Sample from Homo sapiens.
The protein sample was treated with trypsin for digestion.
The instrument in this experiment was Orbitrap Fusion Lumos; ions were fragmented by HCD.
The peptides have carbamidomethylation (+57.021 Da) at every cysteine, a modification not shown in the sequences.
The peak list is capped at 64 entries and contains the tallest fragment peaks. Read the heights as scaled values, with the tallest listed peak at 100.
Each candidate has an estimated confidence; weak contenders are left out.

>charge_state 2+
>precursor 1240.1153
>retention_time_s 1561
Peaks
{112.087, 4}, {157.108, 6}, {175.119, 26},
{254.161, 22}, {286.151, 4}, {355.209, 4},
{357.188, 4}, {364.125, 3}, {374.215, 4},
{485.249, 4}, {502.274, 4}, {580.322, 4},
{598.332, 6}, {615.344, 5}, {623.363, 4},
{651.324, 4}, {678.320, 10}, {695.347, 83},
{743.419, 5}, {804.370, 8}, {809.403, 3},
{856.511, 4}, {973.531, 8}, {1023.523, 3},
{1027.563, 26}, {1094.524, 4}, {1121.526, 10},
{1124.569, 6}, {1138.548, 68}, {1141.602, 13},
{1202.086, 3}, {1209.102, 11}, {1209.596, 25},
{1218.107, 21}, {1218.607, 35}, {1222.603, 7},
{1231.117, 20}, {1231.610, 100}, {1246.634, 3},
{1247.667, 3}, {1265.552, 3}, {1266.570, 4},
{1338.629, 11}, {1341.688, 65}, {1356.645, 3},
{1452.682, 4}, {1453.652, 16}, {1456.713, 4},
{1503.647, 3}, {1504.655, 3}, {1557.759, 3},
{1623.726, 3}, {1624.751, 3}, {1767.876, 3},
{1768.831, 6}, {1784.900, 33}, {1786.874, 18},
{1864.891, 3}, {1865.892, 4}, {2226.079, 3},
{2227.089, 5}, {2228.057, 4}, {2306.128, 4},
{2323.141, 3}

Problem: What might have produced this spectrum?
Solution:
- RPTPQDNLTDAENGNIQLQAQR | high

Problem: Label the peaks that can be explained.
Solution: 1231.610 = prec-NH3²⁺; 695.347 = b6; 1138.548 = b10; 1341.688 = y12; 1784.900 = y16; 175.119 = y1; 1027.563 = y9; 1209.596 = b11; 254.161 = b2; 1231.117 = prec-H2O²⁺; 1141.602 = y10; 1338.629 = b12; 1121.526 = b10-NH3; 678.320 = b6-NH3; 157.108 = y1-H2O; 598.332 = y5-NH3; 1124.569 = y10-NH3; 2227.089 = y20 isotope; 743.419 = y6; 112.087 = Imm-R-NH3; 856.511 = y7; 374.215 = y3; 357.188 = y3-NH3; 2306.128 = y21-NH3; 286.151 = y2-NH3; 502.274 = y4; 580.322 = b5; 1865.892 = b17 isotope; 355.209 = b3; 485.249 = y4-NH3; 1456.713 = y13; 1452.682 = b13; 1767.876 = y16-NH3; 1557.759 = y14; 1623.726 = b15; 2226.079 = y20; 1023.523 = b9; 1864.891 = b17; 2323.141 = y21

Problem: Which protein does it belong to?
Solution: E3 ubiquitin-protein ligase NEDD4 (NEDD4, P46934), residues 640 to 661.

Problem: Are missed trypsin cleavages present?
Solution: None were missed.

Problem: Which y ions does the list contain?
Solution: y1, y3, y4, y6, y7, y9, y10, y12, y13, y14, y16, y20 and y21.